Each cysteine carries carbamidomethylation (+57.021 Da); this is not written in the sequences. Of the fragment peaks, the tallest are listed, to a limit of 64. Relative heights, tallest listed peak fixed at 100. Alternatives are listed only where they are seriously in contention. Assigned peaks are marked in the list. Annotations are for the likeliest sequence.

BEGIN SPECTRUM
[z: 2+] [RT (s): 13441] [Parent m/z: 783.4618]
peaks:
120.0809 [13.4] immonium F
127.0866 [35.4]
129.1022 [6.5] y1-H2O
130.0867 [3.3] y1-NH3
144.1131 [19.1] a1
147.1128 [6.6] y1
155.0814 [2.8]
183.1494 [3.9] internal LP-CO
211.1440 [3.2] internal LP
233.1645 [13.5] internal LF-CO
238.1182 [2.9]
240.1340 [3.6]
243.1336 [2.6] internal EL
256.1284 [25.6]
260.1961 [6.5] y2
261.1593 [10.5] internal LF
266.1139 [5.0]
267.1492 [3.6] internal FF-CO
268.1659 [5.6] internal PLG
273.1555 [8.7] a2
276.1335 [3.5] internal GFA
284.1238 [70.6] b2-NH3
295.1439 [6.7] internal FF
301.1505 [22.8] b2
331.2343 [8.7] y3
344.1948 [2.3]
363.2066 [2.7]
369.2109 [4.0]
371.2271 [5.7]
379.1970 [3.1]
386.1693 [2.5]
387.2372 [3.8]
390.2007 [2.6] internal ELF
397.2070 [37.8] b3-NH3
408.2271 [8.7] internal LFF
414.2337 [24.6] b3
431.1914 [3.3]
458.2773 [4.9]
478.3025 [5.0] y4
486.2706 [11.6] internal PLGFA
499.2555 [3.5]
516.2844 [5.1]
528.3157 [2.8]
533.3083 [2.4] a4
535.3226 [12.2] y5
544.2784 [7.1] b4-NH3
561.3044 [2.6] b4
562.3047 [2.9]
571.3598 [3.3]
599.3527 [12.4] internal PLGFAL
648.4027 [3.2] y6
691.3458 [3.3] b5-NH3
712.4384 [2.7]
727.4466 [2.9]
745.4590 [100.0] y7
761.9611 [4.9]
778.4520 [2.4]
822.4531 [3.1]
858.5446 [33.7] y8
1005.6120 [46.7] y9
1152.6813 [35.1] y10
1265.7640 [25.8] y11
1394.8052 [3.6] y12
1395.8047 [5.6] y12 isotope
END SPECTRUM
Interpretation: (+43.01)-KELFFLPLGFALK
ID confidence: very likely, 95%
Modified residues: carbamylation on the N-terminus | Monoisotopic mass: 1564.9017 Da | Share of listed intensity explained: 81% | Protein's organism: Homo sapiens | Observed mass: 1564.909 Da | Residues whose order the peaks leave open: none

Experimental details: Material from Homo sapiens was analysed. The sample: strain: LoVo. Proteolysis: trypsin. Fragmentation was done with HCD.